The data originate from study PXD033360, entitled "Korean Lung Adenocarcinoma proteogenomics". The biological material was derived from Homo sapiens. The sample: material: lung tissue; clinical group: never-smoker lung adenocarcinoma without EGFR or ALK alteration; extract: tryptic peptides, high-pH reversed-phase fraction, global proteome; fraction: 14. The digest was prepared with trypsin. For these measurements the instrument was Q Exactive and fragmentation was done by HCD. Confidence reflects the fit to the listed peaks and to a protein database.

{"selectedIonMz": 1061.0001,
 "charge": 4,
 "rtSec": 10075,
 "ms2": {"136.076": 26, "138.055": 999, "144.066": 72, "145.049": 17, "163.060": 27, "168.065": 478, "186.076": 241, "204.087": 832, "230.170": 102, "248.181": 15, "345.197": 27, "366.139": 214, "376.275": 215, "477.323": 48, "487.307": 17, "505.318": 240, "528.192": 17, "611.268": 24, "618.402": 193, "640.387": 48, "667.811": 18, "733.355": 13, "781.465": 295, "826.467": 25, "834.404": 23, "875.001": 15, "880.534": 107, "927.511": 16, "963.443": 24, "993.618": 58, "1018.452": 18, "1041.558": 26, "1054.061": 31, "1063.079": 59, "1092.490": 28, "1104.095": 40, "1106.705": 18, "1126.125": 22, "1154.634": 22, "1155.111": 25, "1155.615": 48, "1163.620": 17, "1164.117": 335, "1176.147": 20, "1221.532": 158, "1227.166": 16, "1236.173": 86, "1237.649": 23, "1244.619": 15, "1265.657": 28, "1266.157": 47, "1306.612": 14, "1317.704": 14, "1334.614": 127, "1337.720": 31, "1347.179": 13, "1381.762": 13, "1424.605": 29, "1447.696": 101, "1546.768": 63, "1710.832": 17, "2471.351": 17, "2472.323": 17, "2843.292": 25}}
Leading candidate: [TMT6plex]-LNDTTLQVLNTWYTK[TMT6plex] carrying about 1972 Da of N-glycan of unsettled composition, taking the precursor as the M+1 isotope peak (0.90)
Fragment ions:
* 138.055 = HexNAc fragment oxonium
* 204.087 = HexNAc oxonium
* 168.065 = HexNAc-2H2O oxonium
* 186.076 = HexNAc-H2O oxonium
* 376.275 = y1
* 366.139 = HexHexNAc oxonium
* 230.170 = intact tag
* 1236.173 = Y1^2+
* 144.066 = HexNAc fragment oxonium
* 477.323 = y2
* 640.387 = y3
* 1337.720 = Y2^2+
* 1041.558 = y6
* 136.076 = immonium Y
* 826.467 = y4
* 1154.634 = y7
* 2471.351 = Y1
* 528.192 = Hex2HexNAc oxonium
* 927.511 = y5
* 1381.762 = y9